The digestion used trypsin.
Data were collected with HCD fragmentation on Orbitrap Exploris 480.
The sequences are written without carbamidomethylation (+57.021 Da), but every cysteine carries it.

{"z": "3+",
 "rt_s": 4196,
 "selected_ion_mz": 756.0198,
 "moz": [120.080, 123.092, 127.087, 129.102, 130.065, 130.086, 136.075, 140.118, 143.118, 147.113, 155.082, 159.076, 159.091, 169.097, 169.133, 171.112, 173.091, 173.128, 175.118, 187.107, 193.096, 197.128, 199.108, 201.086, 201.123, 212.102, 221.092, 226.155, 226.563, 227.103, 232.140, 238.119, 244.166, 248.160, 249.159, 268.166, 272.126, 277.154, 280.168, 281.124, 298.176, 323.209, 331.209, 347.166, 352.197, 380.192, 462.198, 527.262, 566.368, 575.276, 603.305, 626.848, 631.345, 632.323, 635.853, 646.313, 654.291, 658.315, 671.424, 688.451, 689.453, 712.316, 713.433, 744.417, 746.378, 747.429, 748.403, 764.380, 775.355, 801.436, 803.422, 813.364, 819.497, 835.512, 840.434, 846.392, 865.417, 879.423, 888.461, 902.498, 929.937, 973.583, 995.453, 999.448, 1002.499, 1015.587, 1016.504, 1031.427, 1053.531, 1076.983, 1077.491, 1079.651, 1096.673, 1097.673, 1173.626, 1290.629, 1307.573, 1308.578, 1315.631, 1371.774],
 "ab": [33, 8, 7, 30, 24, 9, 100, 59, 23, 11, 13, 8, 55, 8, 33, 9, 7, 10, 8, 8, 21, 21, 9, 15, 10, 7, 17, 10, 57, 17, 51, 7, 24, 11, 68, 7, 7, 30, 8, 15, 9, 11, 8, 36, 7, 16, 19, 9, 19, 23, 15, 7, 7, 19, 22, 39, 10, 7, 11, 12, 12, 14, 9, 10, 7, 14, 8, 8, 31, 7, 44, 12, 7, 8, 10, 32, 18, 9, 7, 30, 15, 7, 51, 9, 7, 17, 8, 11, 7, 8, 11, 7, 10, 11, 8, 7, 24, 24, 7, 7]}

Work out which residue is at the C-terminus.
R = arginine.

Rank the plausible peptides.
LYMEARPMEEGLAEAIDDGR
Estimated confidence: 99%

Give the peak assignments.
Y immonium	136.075
y1	175.118
y2	232.140
a2	249.159
internal-AEA	272.126
b2	277.154
y3	347.166
y4	462.198
y5	575.276
y6	646.313
b11^2+	654.291
b6	764.380
y7	775.355
y8	846.392
y16^2+	865.417
y17^2+	929.937
y18^2+	995.453
y10	1016.504
y19^2+	1076.983
y19^2+ isotope	1077.491
b11	1307.573
b11 isotope	1308.578